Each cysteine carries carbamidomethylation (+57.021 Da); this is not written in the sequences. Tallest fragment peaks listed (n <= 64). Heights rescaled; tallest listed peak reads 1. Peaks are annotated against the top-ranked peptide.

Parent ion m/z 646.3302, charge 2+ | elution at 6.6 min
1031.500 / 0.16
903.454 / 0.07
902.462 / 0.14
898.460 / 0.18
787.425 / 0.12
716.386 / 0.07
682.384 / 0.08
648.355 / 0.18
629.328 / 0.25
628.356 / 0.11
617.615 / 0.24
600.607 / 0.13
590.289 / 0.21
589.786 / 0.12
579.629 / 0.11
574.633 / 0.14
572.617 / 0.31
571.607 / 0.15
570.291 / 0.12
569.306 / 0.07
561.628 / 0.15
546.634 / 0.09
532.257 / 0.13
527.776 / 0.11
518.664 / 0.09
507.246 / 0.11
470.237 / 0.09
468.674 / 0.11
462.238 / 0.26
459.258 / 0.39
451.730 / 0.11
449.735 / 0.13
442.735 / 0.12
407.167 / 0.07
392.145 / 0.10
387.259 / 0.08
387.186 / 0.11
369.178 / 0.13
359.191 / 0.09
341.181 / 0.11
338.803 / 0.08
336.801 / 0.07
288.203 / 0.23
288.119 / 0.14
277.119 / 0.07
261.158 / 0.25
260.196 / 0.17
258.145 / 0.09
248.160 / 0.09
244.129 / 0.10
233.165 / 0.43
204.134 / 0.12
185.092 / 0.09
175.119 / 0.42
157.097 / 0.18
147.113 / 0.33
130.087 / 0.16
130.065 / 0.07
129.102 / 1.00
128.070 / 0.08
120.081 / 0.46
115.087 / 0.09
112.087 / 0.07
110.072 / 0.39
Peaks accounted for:
* 147.11 = y1
* 204.13 = y2
* 459.26 = y5
* 716.39 = y7
* 787.43 = y8
* 902.46 = y9
* 451.73 = y9^2
* 589.79 = y11^2
* 261.16 = b2
* 1031.50 = b9
* 129.10 = y1-H2O
* 130.09 = y1-NH3
* 244.13 = y3-NH3
* 570.29 = y6-H2O
* 507.25 = b9-H2O^2
* 233.17 = a2
* 392.15 = int(FED)
* 120.08 = Imm-F
Best hit: IFEDAKEPTGGK, confident, 99%
Molecular formula: C57H90N14O20; Cleavages seen: 9 of 11; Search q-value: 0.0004; From protein: Glutaminase liver isoform, mitochondrial (Gls2, Q571F8); Protein's organism: Mus musculus; Observed mass: 1290.646 Da

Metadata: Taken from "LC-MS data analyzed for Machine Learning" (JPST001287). Taxon: Mus musculus. Sample conditions: strain: C57BL/6; material: liver; health: healthy adult male; extract: tryptic and Lys-C peptides. Peptides were produced with trypsin as the protease. Run on Q Exactive.